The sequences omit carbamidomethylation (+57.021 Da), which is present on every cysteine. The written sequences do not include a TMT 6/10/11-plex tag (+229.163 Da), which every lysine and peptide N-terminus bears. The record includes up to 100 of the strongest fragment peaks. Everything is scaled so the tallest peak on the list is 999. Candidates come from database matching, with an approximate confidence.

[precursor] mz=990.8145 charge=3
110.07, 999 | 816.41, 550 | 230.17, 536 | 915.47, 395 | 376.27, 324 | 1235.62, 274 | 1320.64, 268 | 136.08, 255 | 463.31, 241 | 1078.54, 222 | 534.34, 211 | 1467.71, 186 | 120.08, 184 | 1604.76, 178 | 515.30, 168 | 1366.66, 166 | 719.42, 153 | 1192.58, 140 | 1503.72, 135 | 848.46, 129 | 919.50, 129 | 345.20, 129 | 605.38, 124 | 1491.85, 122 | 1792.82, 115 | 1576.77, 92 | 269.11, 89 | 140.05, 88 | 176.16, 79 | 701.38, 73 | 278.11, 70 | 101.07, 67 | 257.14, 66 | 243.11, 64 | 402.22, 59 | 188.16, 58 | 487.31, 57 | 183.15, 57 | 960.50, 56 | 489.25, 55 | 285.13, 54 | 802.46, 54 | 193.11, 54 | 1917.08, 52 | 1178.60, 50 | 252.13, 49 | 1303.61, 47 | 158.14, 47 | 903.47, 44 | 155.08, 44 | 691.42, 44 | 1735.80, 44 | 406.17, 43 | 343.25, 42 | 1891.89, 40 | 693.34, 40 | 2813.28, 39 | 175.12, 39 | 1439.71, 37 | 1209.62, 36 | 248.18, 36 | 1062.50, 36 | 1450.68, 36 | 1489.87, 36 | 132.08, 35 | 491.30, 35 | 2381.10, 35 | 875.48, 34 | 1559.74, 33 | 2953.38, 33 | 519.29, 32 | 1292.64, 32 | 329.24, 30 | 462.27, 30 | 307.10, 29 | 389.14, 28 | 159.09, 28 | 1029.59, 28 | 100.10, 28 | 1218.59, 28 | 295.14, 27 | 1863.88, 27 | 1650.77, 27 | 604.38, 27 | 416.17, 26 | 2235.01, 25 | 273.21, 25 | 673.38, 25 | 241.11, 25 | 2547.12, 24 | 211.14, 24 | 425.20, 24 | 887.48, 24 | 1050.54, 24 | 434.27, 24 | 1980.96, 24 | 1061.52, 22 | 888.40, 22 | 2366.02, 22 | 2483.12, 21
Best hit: DGLWDVYNQFHMGVCAENAASK - confident, 99%
Theoretical neutral mass: 2969.4206 Da
Precursor mass error: +0.4 ppm
Share of listed intensity explained: 80%
Cleavages seen: 21 of 21
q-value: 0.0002
Source protein: acetyl-CoA C-acetyltransferase (NEMVEDRAFT_v1g239738, A7RPB4)
Protein's organism: Nematostella vectensis
Neutral mass: 2969.422 Da
Residues the ladder does not order: none
Matched peaks: y1 376.27, y2 463.31, y3 534.34, y4 605.38, y5 719.42, y6 848.46, y7 919.50, y9 1178.60, y10 1235.62, y11 1366.66, y12 1503.72, y13 1650.77, b1 345.20, b2 402.22, b3 515.30, b4 701.38, b5 816.41, b6 915.47, b7 1078.54, b8 1192.58, b9 1320.64, b10 1467.71, b11 1604.76, b12 1735.80, b13 1792.82, b14 1891.89, y8-H2O 1061.52, y8-NH3 1062.50, y10-NH3 1218.59, b9-NH3 1303.61, b10-NH3 1450.68, b13-NH3^2+ 888.40, a3 487.31, a4 673.38, a6 887.48, a7 1050.54, a9 1292.64, a10 1439.71, a11 1576.77, internal HM-CO 241.11, internal NQ 243.11, internal FH-CO 257.14, internal HM 269.11, internal YN 278.11, internal FH 285.13, internal YNQ 406.17, internal FHM 416.17, internal HMGV 425.20, immonium Q 101.07, immonium H 110.07, immonium F 120.08, immonium Y 136.08, immonium W 159.09, cleaved tag 230.17

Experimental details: Sample from Nematostella vectensis. Recorded for this sample: material: decellularized mesoglea (extracellular matrix). Proteins were proteolysed with trypsin. The mass spectrometer used for acquisition was Q Exactive.